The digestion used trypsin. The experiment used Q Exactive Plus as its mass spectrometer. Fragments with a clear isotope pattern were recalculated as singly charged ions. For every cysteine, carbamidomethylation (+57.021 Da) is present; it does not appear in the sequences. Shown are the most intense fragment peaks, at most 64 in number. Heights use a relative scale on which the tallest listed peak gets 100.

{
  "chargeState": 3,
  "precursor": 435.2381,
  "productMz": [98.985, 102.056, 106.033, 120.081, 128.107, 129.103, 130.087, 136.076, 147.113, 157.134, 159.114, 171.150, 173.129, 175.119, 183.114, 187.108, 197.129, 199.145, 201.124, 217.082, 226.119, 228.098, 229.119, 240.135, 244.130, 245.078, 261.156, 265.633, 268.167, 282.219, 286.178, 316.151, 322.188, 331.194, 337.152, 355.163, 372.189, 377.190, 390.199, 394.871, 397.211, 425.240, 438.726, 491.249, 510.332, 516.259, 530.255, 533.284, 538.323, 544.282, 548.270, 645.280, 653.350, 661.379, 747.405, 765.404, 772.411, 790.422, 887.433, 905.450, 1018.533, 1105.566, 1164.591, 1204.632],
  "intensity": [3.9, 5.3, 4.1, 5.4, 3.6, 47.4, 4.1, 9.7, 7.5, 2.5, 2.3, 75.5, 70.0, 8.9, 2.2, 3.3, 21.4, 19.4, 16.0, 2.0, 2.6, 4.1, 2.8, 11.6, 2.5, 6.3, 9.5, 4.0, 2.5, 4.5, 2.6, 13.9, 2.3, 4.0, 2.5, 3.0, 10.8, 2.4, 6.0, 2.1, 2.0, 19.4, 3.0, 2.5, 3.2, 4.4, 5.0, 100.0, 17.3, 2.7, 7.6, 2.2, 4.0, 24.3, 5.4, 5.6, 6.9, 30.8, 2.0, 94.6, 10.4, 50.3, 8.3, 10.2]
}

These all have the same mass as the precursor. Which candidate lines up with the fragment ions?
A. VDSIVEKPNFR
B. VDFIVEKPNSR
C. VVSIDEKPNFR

The answer is C. b and y ions matched to peaks: 7 for A, 2 for B and 12 for C.

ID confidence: very high, 99%
Peaks accounted for: y1 175.119 | y2 322.188 | y4 533.284 | y5 661.379 | y5++ 331.194 | y6 790.422 | y7 905.450 | y8 1018.533 | y9 1105.566 | y10 1204.632 | b2 199.145 | b3 286.178 | y4-NH3 516.259 | y6-H2O 772.411 | y7-H2O 887.433 | y9-H2O++ 544.282 | b3-H2O 268.167 | a2 171.150 | internal-VS-CO 159.114 | internal-SI-CO 173.129 | internal-SI-H2O 183.114 | internal-VS 187.108 | internal-SI 201.124 | internal-DE-CO 217.082 | internal-ID 229.119 | internal-DE 245.078 | internal-SID 316.151 | Imm-E 102.056 | Imm-F 120.081